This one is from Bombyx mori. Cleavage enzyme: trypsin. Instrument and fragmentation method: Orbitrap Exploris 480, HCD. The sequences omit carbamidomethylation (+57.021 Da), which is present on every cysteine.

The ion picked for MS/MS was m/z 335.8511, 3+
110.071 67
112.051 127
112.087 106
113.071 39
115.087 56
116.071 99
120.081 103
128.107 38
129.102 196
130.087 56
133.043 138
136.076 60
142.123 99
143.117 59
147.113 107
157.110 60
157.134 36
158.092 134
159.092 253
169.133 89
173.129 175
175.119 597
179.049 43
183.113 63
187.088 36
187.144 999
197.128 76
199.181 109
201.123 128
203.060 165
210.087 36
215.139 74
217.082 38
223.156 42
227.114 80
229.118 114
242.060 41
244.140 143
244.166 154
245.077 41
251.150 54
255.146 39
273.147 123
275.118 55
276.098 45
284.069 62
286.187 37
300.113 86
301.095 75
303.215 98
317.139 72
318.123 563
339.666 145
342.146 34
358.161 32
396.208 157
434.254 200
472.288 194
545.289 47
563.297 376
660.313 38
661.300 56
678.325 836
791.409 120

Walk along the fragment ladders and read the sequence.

For the precursor at m/z 335.8511 in charge state 3+, the neutral mass is 1004.531 Da.

Series: y; read from: C-terminus; start: water plus a proton (19.018):
y1 175.119: +156.101 = R
y2 303.215: +128.096 = K
y3 434.254: +131.039 = M
y4 563.297: +129.043 = E
y5 678.325: +115.028 = D
y6 791.409: +113.084 = L/I
Mass difference, last y ion to MH+: 214.13 = a mass that would fit L/I + T

Partial sequence: <214.13>LDEMKR. Leu and Ile weigh the same, so both are written L.

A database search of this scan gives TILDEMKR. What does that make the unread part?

- TI: calculated 214.132, observed 214.13
The whole peptide comes to 1004.532 Da, against 1004.531 measured.

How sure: 99%
Marked peaks: 112.09 (imm. R-NH3), 157.11 (y1-H2O), 158.09 (y1-NH3), 175.12 (y1), 187.14 (a2), 197.13 (b2-H2O), 201.12 (LD-CO internal), 215.14 (b2), 217.08 (DE-CO internal), 229.12 (LD internal), 245.08 (DE internal), 273.15 (y4-H2O^2), 286.19 (y2-NH3), 303.22 (y2), 339.67 (y5^2), 358.16 (LDE internal), 396.21 (y6^2), 434.25 (y3), 545.29 (y4-H2O), 563.30 (y4), 660.31 (y5-H2O), 661.30 (y5-NH3), 678.33 (y5), 791.41 (y6)